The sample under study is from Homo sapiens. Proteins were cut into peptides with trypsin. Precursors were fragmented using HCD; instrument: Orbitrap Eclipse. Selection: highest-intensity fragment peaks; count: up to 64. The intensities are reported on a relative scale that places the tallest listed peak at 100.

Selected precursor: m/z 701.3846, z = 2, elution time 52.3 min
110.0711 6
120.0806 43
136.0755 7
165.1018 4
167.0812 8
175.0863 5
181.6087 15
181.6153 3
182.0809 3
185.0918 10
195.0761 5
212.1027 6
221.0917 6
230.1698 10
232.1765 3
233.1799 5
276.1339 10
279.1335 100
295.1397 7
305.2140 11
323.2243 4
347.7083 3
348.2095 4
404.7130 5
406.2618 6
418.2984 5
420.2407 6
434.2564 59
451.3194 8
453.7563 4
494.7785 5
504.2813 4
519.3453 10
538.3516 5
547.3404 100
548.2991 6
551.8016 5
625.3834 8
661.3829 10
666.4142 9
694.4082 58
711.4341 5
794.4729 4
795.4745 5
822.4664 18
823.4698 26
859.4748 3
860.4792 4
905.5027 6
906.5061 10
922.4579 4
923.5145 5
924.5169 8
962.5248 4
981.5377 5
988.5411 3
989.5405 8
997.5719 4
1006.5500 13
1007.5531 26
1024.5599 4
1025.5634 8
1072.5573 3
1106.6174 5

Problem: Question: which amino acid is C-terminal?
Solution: Tyrosine, symbol Y.

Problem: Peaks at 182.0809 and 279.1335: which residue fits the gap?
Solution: Observed 97.0526, residue mass 97.0528, matched to proline (P).

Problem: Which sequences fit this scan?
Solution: (+304.21)-EIFQTTVPY (very strong, 99%)

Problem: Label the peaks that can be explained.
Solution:
120.0806 → imm F
136.0755 → imm Y
182.0809 → y1+
276.1339 → int(FQ)
279.1335 → y2+
305.2140 → cleaved tag
406.2618 → a1+
434.2564 → b1+
519.3453 → a2+
547.3404 → b2+
666.4142 → a3+
694.4082 → b3+
794.4729 → a4+
822.4664 → b4+
905.5027 → b5-H2O+
923.5145 → b5+
1006.5500 → b6-H2O+
1024.5599 → b6+

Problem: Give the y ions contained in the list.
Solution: y1 and y2.

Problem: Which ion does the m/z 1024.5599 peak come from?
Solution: At m/z 1024.5599 the ion is b6+, which denotes the first 6 residues (EIFQTT), charge 1+.

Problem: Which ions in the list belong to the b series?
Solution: b1, b2, b3, b4, b5 and b6.

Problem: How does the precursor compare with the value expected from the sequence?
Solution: Against the calculated m/z of 701.3829, the error is +2.4 ppm.